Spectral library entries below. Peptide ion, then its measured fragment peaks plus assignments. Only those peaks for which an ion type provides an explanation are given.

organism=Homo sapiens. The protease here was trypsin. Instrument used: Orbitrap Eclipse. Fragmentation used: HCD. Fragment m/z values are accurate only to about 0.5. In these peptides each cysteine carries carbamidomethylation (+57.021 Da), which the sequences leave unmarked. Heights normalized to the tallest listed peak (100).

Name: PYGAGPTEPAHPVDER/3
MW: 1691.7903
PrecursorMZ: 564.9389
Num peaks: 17
175.07 55 y1
233.04 100 a2
261.11 32 b2
304.11 67 y2
318.14 76 b3
615.33 85 y5
616.24 20 y5+i
624.73 57 y11²⁺
626.18 15 b7-H2O
652.68 16 y12²⁺
686.36 45 b14-H2O²⁺
688.69 42 y13²⁺
716.87 40 y14²⁺
752.29 14 y6
798.27 22 y15²⁺
920.55 60 y8
921.59 44 y8+i
Assignment confidence: 0.99